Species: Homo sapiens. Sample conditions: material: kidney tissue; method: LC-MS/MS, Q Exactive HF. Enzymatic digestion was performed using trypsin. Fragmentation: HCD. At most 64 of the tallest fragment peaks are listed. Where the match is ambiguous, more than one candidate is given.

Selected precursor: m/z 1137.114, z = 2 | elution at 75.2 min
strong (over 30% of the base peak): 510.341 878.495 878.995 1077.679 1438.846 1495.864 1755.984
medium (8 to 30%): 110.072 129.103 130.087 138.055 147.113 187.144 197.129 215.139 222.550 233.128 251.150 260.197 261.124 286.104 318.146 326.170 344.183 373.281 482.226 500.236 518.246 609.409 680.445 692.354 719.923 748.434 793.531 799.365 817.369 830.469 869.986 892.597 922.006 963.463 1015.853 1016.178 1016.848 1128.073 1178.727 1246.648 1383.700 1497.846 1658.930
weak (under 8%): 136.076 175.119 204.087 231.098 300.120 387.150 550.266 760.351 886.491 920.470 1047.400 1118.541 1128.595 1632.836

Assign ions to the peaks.
878.995 -> y16(2+) M+1, 878.495 -> y16(2+), 1495.864 -> y14, 1438.846 -> y13, 510.341 -> y4, 1755.984 -> y16, 1077.679 -> y10, 748.434 -> y14(2+), 500.236 -> b5-H2O, 680.445 -> y6, 326.170 -> b3-H2O, 110.072 -> immonium H, 1178.727 -> y11, 922.006 -> y17(2+), 609.409 -> y5, 793.531 -> y7, 129.103 -> y1-H2O, 373.281 -> y3, 147.113 -> y1, 233.128 -> int. PY-CO, 197.129 -> b2-H2O, 892.597 -> y8, 1658.930 -> y15, 215.139 -> b2, 260.197 -> y2, 318.146 -> int. PYG, 187.144 -> a2, 518.246 -> b5, 719.923 -> y13(2+), 344.183 -> b3, 130.087 -> y1-NH3, 817.369 -> b8-H2O, 251.150 -> int. HI, 261.124 -> int. PY, 869.986 -> y16-NH3(2+), 231.098 -> int. TE, 1128.595 -> p-NH3(2+), 760.351 -> b7-H2O, 136.076 -> immonium Y

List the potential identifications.
LTESSPYGPYTGQVLAVHILK, probability 99%

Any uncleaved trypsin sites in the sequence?
There are none.

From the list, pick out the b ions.
b2, b3 and b5.

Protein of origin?
Nuclear exosome regulator NRDE2 (NRDE2, Q9H7Z3), residues 853 to 873.